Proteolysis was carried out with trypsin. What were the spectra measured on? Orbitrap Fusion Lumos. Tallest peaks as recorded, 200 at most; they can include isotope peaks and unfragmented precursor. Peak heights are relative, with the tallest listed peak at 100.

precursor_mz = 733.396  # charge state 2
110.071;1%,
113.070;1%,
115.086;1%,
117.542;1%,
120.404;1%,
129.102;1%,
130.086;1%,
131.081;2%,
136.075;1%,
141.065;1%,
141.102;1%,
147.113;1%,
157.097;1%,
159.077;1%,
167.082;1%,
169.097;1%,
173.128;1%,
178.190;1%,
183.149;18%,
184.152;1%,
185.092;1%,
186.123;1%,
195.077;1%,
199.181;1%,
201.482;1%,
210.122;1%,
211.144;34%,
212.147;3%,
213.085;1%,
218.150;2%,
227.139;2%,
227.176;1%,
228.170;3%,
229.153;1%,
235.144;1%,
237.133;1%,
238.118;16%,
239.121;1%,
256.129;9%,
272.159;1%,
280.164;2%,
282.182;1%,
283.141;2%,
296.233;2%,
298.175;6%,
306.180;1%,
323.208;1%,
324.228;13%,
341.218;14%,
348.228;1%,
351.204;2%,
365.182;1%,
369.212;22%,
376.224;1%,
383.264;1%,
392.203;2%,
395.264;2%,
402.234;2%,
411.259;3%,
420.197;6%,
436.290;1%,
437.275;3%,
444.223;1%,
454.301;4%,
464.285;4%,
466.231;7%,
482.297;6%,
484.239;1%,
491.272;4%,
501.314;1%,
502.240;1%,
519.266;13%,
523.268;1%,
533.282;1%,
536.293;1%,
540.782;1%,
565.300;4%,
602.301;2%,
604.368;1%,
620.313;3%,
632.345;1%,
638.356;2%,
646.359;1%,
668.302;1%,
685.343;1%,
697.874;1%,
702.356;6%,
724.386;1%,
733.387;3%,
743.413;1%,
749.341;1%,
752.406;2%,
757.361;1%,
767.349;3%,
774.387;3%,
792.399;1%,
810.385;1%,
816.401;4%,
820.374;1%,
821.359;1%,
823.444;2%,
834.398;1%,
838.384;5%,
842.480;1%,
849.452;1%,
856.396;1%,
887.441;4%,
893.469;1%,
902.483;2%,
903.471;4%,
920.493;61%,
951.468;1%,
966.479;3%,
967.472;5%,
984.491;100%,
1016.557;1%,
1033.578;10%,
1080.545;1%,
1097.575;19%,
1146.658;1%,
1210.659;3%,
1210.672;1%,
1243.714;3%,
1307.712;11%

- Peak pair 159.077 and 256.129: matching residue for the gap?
  Subtraction gives 97.052, which matches the residue mass of proline (P) (97.053).

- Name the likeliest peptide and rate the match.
  ASPLLPANHVTM(+15.99)AK
Probability correct: 0.99

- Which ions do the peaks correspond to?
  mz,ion
110.071,imm(H)
129.102,y1-H2O
130.086,y1-NH3
131.081,a2
141.065,b2-H2O
141.102,int PA-CO
147.113,y1
157.097,int SP-CO
159.077,b2
167.082,int SP-H2O
169.097,int PA
183.149,int PL-CO
184.152,int PL-CO isotope
185.092,int SP
199.181,int LL-CO
211.144,int PL
212.147,int PL isotope
218.150,y2
227.176,int LL
237.133,int HV
238.118,b3-H2O
239.121,b3-H2O isotope
256.129,b3
280.164,int SPL-H2O
282.182,int LPA
283.141,int PAN
298.175,int SPL
324.228,int PLL
341.218,a4
351.204,b4-H2O
365.182,y3
369.212,b4
395.264,int LLPA
402.234,y4-CH4SO
411.259,int SPLL
420.197,int PANH
444.223,y8 2+
454.301,a5
464.285,b5-H2O
466.231,y4
482.297,b5
484.239,y9-NH3 2+
519.266,int PANHV
540.782,y10-NH3 2+
565.300,y5
620.313,int PANHVT
638.356,y6-CH4SO
697.874,y13 2+
702.356,y6
724.386,prec-H2O 2+
752.406,y7-CH4SO
816.401,y7
823.444,y8-CH4SO
887.441,y8
920.493,y9-CH4SO
966.479,y9-H2O
967.472,y9-NH3
984.491,y9
1033.578,y10-CH4SO
1080.545,y10-NH3
1097.575,y10
1146.658,y11-CH4SO
1210.659,y11
1243.714,y12-CH4SO
1307.712,y12

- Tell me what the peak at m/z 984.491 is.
  m/z 984.491 is due to y9, that is, the last 9 residues (PANHVTMAK), charge 1+.

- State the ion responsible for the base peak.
  That's y9 at m/z 984.491, in other words the last 9 residues (PANHVTMAK), charge 1+.